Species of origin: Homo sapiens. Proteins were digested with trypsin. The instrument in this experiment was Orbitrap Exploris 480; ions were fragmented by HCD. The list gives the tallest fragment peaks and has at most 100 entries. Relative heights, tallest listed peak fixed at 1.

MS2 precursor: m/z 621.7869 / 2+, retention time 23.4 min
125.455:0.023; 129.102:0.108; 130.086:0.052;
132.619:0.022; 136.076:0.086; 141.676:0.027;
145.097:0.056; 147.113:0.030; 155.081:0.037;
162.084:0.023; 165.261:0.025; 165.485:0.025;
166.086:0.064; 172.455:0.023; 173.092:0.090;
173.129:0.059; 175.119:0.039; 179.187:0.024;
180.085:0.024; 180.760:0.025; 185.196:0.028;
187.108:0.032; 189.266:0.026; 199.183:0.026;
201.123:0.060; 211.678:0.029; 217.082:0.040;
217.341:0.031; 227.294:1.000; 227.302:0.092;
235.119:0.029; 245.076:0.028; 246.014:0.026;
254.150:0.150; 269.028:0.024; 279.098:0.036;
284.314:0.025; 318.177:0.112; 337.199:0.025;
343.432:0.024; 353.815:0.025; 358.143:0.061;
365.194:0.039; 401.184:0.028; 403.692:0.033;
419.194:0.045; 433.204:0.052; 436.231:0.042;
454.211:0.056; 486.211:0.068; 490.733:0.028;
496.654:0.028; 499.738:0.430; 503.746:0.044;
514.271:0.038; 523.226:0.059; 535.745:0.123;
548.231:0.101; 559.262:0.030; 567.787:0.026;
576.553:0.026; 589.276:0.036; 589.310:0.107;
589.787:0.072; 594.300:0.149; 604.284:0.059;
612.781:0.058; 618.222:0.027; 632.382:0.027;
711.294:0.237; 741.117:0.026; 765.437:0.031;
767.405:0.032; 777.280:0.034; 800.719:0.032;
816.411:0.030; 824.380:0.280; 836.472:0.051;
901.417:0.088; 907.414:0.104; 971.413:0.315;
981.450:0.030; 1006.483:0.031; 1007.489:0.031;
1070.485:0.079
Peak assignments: 147.113 (y1), 318.177 (y3), 433.204 (y4), 548.231 (y5), 711.294 (y6), 824.380 (y7), 971.413 (y8), 486.211 (y8^2), 1070.485 (y9), 535.745 (y9^2), 173.092 (b2), 419.194 (b4), 129.102 (y1-H2O), 130.086 (y1-NH3), 907.414 (y8-CH4SO), 454.211 (y8-CH4SO^2), 1006.483 (y9-CH4SO), 503.746 (y9-CH4SO^2), 155.081 (b2-H2O), 254.150 (b3-H2O), 401.184 (b4-H2O), 514.271 (b5-H2O), 145.097 (a2), 589.787 (prec-CH4SO^2), 612.781 (prec-H2O^2), 136.076 (immonium Y), 1007.489 (y9-CH4SO isotope)
Candidates, best first:
1) ATVM(+15.99)LYDDGNK (0.99)
Modifications: oxidation on M4; Monoisotopic mass: 1241.5598 Da; Precursor mass error: -0.4 ppm; Cleavages seen: 8 of 10; Protein match: Vasodilator-stimulated phosphoprotein (VASP, P50552); Residues: 11-21; Organism: Homo sapiens; Observed mass: 1241.559 Da; Residues the ladder does not order: A1-T2, G9-N10